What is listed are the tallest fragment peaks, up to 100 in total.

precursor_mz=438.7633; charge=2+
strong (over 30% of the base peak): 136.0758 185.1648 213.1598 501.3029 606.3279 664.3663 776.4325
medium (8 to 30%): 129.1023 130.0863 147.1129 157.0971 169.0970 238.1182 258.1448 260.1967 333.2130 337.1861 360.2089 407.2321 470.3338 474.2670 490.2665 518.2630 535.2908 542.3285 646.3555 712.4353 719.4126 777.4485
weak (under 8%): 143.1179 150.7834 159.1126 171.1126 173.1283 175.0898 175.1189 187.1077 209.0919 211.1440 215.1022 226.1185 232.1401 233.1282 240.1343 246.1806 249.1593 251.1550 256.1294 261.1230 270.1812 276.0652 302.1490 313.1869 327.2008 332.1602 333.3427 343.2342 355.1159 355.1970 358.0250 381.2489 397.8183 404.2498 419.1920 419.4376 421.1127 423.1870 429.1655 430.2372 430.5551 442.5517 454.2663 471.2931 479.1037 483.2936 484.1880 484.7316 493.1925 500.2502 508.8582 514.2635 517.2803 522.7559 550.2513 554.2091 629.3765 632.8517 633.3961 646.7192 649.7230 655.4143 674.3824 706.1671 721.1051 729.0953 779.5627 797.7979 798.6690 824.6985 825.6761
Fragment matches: y1-H2O 129.1023, y1-NH3 130.0863, imm(Y) 136.0758, y1 147.1129, int SV-CO 159.1126, int PA 169.0970, a2 185.1648, int SV 187.1077, b2 213.1598, int YP-CO 233.1282, int PAS-H2O 238.1182, int ASV-H2O 240.1343, y2 246.1806, y5++ 251.1550, int PAS 256.1294, int ASV 258.1448, int YP 261.1230, int YPA 332.1602, y3 333.2130, int PASV 355.1970, y4 404.2498, int YPAS 419.1920, y5-H2O 483.2936, y5 501.3029, y6-H2O 646.3555, y6 664.3663, y7 777.4485
Match: VLYPASVK
How sure: very high
Other possibilities: nothing close
Modified residues: none | Molecular formula: C42H69N9O11 | Explained intensity: 53% | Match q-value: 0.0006 | Precursor neutral mass: 875.512 Da

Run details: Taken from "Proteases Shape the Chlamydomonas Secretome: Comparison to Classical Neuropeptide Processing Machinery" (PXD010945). Sample origin: Chlamydomonas reinhardtii. Sample conditions: material: soluble secretome of mating gametes; extract: SDS-PAGE gel slice, tryptic digest. Proteins were subjected to digestion with trypsin. The data come from Orbitrap Fusion.